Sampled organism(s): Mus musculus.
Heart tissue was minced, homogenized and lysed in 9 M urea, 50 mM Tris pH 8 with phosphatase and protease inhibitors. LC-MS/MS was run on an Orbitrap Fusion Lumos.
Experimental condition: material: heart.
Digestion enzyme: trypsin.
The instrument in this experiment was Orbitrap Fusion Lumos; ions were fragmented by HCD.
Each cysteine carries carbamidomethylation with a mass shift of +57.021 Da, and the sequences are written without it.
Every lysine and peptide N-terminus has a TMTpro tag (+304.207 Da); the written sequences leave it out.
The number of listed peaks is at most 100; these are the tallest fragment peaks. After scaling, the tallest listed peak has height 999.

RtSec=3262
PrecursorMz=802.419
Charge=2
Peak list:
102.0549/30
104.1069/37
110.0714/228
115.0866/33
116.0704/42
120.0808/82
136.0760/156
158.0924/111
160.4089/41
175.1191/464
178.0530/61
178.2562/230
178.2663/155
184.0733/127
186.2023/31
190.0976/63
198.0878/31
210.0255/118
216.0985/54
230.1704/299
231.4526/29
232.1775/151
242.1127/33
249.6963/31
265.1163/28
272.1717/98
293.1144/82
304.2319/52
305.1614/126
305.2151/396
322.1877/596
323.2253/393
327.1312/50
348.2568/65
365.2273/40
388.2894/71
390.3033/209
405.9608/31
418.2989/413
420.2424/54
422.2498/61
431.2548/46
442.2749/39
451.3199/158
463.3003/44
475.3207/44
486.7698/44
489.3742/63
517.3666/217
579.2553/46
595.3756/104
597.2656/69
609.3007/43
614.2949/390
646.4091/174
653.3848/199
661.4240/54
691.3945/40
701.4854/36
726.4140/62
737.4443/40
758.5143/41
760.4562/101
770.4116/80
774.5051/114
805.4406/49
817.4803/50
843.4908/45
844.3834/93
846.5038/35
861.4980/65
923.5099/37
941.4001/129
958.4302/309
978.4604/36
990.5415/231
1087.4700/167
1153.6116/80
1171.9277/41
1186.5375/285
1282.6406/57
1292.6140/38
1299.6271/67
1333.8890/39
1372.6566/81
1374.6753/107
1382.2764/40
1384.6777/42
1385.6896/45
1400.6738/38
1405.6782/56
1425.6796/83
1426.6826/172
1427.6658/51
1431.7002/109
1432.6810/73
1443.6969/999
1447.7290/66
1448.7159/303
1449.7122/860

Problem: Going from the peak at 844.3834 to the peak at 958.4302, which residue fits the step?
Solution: A gap of 114.0468 fits asparagine (N), residue mass 114.0429.

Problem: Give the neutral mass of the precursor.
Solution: 1602.823 Da, obtained as 2 × (m/z − 1.00728).

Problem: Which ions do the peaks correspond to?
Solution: 175.1191 = y1; 322.1877 = y2; 614.2949 = y4; 844.3834 = y6; 958.4302 = y7; 1087.4700 = y8; 1186.5375 = y9; 418.2989 = b1; 517.3666 = b2; 646.4091 = b3; 760.4562 = b4; 861.4980 = b5; 990.5415 = b6; 1153.6116 = b7; 1282.6406 = b8; 158.0924 = y1-NH3; 305.1614 = y2-NH3; 597.2656 = y4-NH3; 941.4001 = y7-NH3; 843.4908 = b5-H2O; 390.3033 = a1; 489.3742 = a2; 102.0549 = imm(E); 120.0808 = imm(F); 136.0760 = imm(Y); 305.2151 = cleaved tag

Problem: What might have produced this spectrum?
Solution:
* LVENTEYEFR [99%]
Probable second peptide in the scan: AVILGPPGSGK/2 at m/z 802.51, with 451.3199 = y1; 475.3207 = b2; 595.3756 = y3; 701.4854 = b4; 758.5143 = b5; 846.5038 = y6